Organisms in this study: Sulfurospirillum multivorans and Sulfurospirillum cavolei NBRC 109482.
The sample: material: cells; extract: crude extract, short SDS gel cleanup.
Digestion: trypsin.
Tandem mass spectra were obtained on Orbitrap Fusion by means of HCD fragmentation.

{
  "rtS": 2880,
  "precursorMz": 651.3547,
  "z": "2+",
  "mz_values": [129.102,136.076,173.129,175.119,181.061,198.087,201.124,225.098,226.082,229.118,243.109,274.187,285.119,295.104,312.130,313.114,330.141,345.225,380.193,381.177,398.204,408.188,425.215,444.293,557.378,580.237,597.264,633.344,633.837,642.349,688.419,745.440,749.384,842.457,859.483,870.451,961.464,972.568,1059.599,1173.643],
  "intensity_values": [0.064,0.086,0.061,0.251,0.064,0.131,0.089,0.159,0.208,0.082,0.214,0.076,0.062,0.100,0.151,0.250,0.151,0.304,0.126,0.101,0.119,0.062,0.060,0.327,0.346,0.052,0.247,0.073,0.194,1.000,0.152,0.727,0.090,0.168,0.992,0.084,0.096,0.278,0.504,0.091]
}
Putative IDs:
#1 QNSLNGMIVAVR (99%)
Modified residues: none | Molecular formula: C54H96N18O17S | Theoretical neutral mass: 1300.6922 Da | Share of listed intensity explained: 81% | Bonds covered: 11 of 11 | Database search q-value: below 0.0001 | Measured neutral mass: 1300.695 Da | Stretches of unproven order: none
Interpreted peaks: {"y(1)": 175.119, "y(2)": 274.187, "y(3)": 345.225, "y(4)": 444.293, "y(5)": 557.378, "y(6)": 688.419, "y(7)": 745.440, "y(8)": 859.483, "y(9)": 972.568, "y(10)": 1059.599, "y(11)": 1173.643, "b(2)": 243.109, "b(3)": 330.141, "y(8)-NH3": 842.457, "b(2)-H2O": 225.098, "b(2)-NH3": 226.082, "b(3)-H2O": 312.130, "b(3)-NH3": 313.114, "b(4)-H2O": 425.215, "b(6)-NH3": 597.264, "p-H2O 2+": 642.349, "internal SL-CO": 173.129, "internal SL": 201.124}